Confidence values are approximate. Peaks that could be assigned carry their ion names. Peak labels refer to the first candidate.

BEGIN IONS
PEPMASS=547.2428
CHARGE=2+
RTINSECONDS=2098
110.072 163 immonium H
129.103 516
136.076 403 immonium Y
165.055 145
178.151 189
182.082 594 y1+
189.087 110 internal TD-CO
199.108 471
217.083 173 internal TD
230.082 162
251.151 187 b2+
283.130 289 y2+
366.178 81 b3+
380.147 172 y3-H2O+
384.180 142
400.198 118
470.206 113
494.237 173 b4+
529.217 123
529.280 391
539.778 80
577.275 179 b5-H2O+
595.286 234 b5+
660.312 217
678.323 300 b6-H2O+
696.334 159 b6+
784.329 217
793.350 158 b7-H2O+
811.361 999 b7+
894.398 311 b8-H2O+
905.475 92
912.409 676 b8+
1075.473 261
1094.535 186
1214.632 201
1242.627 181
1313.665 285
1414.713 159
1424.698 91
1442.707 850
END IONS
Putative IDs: {"HLDQTTDTY": 0.99}
Modifications: none
Molecular formula: C46H68N12O19
Calculated monoisotopic mass: 1092.4724 Da
Precursor mass error: -1.2 ppm
Matched intensity: 51%
Bonds covered: 7 of 8
Taxon: Homo sapiens
Neutral mass: 1092.471 Da
Residues whose order the peaks leave open: H1-L2

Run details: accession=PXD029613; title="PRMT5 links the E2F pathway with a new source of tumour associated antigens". Species: Homo sapiens. Sample conditions: strain: HCT116; material: colon cancer cells. Sample preparation did not include digestion with a protease. Spectrometer: Orbitrap Fusion Lumos.